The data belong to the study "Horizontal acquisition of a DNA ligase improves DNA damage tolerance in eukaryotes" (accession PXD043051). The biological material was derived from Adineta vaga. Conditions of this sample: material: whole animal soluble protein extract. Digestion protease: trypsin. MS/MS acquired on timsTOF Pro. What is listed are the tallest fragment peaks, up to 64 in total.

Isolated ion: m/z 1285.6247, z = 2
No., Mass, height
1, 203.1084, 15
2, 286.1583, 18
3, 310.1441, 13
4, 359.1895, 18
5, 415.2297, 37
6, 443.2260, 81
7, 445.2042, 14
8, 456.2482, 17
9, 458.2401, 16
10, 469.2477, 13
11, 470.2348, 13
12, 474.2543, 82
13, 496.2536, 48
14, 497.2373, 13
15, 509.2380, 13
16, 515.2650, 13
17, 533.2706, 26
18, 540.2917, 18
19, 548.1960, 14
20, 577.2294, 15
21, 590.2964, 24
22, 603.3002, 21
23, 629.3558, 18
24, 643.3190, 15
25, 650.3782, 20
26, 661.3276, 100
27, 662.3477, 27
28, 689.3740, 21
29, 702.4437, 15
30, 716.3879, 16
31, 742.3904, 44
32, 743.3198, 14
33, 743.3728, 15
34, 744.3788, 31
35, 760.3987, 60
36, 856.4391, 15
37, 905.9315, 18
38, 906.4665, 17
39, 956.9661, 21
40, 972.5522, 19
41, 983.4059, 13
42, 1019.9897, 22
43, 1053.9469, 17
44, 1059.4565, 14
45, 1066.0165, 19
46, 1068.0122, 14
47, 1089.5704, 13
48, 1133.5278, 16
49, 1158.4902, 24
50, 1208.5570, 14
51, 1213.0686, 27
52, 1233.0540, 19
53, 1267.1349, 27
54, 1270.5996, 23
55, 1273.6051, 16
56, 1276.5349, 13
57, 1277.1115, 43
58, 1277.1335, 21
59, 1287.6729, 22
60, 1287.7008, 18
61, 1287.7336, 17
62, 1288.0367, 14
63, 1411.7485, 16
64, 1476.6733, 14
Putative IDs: {"ASQGVAFVPISGWHGDNMIEPTEK": 0.90}
Modifications: none; Matched intensity: 46%; Bonds covered: 7 of 23; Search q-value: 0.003; Order taken from the database: A1-V5, A6-F7, P9-H14, G15-M18, P21-K24
Peak annotations:
| m/z | ion |
|---|---|
| 474.2543 | y4 |
| 603.3002 | y5 |
| 716.3879 | y6 |
| 1133.5278 | y10 |
| 905.9315 | y16 2+ |
| 443.2260 | b5 |
| 661.3276 | b7 |
| 760.3987 | b8 |
| 359.1895 | y3-H2O |
| 456.2482 | y4-H2O |
| 1059.4565 | y9-NH3 |
| 1019.9897 | y18-H2O 2+ |
| 496.2536 | b6-H2O |
| 497.2373 | b6-NH3 |
| 643.3190 | b7-H2O |
| 742.3904 | b8-H2O |
| 743.3728 | b8-NH3 |
| 415.2297 | a5 |
| 1277.1115 | p-NH3 2+ |